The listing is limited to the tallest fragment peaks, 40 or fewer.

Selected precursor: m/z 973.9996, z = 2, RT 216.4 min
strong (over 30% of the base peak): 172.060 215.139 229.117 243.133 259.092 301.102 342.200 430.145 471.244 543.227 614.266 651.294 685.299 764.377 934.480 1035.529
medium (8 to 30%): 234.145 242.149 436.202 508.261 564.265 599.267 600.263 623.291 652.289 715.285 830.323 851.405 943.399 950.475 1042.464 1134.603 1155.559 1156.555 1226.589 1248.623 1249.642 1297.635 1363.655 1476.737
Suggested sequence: LQ(+0.98)VELDNVTGLLSQSDSK
Confidence in the match: secure
Molecular formula: C82H139N21O33; Calculated monoisotopic mass: 1945.9844 Da; Intensity explained: 44%; Protein: Myosin-9 (MYH9, P35579); Species: Homo sapiens; Observed mass: 1945.985 Da; Order not fixed by the main ion series: L1-Q2, G10-L11, S15-D16, S17-K18
Peak identities: y2 = 234.15 | y4 = 436.20 | y5 = 564.27 | y6 = 651.29 | y7 = 764.38 | y9 = 934.48 | y10 = 1035.53 | y11 = 1134.60 | y12 = 1248.62 | y13 = 1363.66 | y14 = 1476.74 | b2 = 243.13 | b3 = 342.20 | b4 = 471.24 | a2 = 215.14 | internal-Q(+0.98)V = 229.12

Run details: Source species: Homo sapiens. Sample details: method: SILAC spike-in standard, Q Exactive LC-MS/MS. Peptides were generated by digestion with trypsin. Acquired with HCD fragmentation.